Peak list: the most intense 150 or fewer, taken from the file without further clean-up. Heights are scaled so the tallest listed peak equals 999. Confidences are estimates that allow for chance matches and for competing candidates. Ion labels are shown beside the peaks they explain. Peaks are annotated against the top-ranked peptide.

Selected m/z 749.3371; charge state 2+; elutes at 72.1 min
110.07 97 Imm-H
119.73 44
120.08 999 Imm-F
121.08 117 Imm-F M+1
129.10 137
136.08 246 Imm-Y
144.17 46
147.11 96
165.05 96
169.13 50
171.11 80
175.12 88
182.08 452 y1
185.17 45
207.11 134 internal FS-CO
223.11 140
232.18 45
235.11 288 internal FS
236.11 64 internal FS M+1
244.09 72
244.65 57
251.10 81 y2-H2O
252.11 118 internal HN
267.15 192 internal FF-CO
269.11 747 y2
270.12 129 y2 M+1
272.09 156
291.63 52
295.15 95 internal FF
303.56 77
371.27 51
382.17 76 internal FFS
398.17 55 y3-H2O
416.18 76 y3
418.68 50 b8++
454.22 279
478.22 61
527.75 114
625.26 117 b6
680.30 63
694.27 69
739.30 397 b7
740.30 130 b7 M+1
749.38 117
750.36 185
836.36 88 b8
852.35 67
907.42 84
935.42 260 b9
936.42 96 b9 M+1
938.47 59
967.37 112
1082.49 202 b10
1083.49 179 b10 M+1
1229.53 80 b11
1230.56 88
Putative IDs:
1. GSDVEHNPVFFSY [99%]
Modified residues: none | Theoretical neutral mass: 1496.6572 Da | Precursor error: +1.6 ppm | Backbone bonds with an ion: 7 of 12 | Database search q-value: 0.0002 | Source protein: Xaa-Pro aminopeptidase 1 (XPNPEP1, Q1JPJ2) | Location: 213-225 | Protein's organism: Bos taurus | Measured neutral mass: 1496.660 Da | Order taken from the database: G1-H6

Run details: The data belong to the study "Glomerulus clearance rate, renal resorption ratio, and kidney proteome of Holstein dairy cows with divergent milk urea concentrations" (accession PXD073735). Organism(s): Bos taurus. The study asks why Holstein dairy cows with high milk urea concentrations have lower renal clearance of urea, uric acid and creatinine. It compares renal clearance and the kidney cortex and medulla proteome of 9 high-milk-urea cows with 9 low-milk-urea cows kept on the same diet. The sample: strain: German Holstein; material: kidney cortex and medulla; medium: total mixed ration, 15% crude protein. The digest was prepared with trypsin. The instrument in this experiment was Q Exactive HF.